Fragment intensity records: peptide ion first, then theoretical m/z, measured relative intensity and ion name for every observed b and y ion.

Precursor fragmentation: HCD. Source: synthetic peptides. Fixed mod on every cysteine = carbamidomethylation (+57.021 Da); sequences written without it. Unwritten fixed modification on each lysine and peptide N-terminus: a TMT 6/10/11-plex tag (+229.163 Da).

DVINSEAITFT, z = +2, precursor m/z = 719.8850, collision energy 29
(958.504; 1000) [b7];
(887.467; 560) [b6];
(1071.588; 480) [b8];
(671.393; 270) [b4];
(267.134; 250) [y2];
(345.197; 240) [b1];
(557.350; 220) [b3];
(1172.636; 210) [b9];
(758.425; 110) [b5];
(368.182; 60) [y3]

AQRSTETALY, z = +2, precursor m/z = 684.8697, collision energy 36
(537.791; 1000) [b8²⁺];
(502.272; 621) [b7²⁺];
(594.333; 474) [b9²⁺];
(1074.574; 316) [b8];
(451.748; 305) [b6²⁺];
(182.081; 189) [y1];
(1003.537; 168) [b7];
(295.165; 147) [y2];
(902.489; 95) [b6];
(301.207; 63) [b1];
(429.266; 53) [b2];
(1187.658; 53) [b9];
(1068.532; 42) [y9];
(585.367; 32) [b3];
(387.227; 21) [b5²⁺];
(773.447; 21) [b5];
(940.473; 21) [y8];
(672.399; 11) [b4]

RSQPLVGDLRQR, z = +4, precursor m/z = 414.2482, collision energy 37
(286.685; 1000) [y4²⁺];
(541.811; 330) [b8²⁺];
(406.253; 210) [b5²⁺];
(175.119; 140) [y1];
(301.185; 130) [b3²⁺];
(349.711; 130) [b4²⁺];
(303.178; 100) [y2];
(422.243; 90) [y7²⁺];
(473.303; 90) [b2];
(455.787; 70) [b6²⁺];
(527.312; 70) [y9²⁺];
(811.499; 60) [b5];
(478.785; 50) [y8²⁺];
(484.298; 50) [b7²⁺];
(601.362; 50) [b3];
(193.639; 30) [b1²⁺];
(230.143; 20) [y3²⁺];
(237.155; 20) [b2²⁺];
(372.709; 20) [y6²⁺];
(386.271; 20) [b1];
(572.363; 20) [y4];
(687.390; 20) [y5];
(634.857; 10) [y11²⁺];
(744.411; 10) [y6]